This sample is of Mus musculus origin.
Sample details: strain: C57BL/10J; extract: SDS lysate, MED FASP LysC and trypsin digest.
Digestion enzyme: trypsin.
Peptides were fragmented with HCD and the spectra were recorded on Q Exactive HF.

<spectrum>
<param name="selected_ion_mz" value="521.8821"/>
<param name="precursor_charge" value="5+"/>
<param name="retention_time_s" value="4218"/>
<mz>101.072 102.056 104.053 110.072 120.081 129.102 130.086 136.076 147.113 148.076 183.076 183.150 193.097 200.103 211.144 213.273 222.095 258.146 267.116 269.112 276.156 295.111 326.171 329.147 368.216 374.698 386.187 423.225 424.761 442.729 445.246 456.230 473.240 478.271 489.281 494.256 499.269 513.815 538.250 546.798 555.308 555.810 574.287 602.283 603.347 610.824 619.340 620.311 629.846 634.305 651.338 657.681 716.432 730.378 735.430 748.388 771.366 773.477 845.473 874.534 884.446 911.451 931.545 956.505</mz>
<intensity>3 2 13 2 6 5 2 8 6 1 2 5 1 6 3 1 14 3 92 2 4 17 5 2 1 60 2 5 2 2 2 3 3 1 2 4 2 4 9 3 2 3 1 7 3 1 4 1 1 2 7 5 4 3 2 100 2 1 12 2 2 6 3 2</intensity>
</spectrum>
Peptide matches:
1) LAHRVSALEDQQFLIIHATADEK	99%
Chemical formula: C115H185N33O36 | Theoretical neutral mass: 2604.3660 Da | Precursor mass error: +3.1 ppm | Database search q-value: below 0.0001 | Protein match: A-type potassium channel modulatory protein DPP6 (Dpp6, Q9Z218) | Protein's organism: Mus musculus | Precursor neutral mass: 2604.374 Da
Annotated peaks:
ion	m/z
y1	147.113
y2	276.156
y6	634.305
y7	771.366
y7^2+	386.187
y8	884.446
y8^2+	442.729
y9^2+	499.269
y10^2+	555.810
b7	735.430
b7^2+	368.216
b8^2+	424.761
b9^2+	489.281
b10^2+	546.798
b11^2+	610.824
b13^2+	748.388
y1-18	129.102
y1-17	130.086
y2-18	258.146
immonium Q	101.072
immonium E	102.056
immonium H	110.072
immonium F	120.081
Apparently also in the isolation window: MYPIDFEK, charge 2, m/z 521.75; its peaks: b2 295.111, y3 423.225, y4 538.250, y5 651.338, y7 911.451